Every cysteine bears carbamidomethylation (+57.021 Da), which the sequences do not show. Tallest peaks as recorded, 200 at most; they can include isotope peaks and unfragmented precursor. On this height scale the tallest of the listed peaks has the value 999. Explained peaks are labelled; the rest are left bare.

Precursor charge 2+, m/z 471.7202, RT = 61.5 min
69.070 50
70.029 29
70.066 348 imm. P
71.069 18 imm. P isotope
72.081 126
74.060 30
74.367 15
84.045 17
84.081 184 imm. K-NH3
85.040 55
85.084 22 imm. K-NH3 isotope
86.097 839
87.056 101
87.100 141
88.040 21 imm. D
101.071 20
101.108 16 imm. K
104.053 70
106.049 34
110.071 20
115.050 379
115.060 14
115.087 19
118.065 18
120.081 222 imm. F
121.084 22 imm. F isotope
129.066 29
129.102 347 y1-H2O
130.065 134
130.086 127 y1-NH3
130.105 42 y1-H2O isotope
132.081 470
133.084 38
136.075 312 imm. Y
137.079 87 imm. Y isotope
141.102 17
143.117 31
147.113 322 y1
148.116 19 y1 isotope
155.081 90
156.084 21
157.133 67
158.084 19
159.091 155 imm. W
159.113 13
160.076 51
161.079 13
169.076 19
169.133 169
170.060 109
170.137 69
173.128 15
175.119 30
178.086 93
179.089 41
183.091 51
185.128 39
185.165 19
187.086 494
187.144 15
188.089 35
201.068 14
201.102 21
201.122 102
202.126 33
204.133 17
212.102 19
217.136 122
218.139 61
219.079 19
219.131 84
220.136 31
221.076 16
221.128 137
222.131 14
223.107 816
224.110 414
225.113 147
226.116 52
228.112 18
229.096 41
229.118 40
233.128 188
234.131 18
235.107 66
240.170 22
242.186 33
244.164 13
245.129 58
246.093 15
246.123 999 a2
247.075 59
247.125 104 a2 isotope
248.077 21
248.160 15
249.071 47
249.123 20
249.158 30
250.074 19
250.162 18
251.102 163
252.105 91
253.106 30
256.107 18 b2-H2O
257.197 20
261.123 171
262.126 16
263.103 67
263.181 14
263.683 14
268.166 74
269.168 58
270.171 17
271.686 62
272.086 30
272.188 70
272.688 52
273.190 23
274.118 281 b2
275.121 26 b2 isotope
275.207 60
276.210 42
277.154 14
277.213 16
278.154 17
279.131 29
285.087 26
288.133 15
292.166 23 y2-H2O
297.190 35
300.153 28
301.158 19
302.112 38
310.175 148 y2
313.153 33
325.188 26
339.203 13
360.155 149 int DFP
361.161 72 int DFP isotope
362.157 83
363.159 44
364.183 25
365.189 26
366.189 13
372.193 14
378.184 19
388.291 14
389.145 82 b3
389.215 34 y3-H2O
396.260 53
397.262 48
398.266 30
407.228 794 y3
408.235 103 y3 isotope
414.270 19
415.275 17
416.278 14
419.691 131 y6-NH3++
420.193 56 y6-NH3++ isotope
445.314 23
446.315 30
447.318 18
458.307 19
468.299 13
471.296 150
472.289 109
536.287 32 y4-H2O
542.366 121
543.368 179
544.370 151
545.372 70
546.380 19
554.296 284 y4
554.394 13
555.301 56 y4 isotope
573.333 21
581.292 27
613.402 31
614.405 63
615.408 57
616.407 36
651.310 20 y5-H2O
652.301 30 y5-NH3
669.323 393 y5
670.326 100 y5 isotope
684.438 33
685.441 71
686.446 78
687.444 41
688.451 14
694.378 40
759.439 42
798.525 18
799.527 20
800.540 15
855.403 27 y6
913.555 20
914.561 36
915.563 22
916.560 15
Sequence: SWDFPYK
Certainty: confident
Other candidates: none in contention
Mods: none | Calculated mass: 941.4283 Da | Intensity explained: 37% | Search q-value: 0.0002 | Taxon: Segatella baroniae

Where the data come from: The material is from Segatella baroniae B14. The digestion used trypsin. Instrument and fragmentation method: Q Exactive HF, HCD.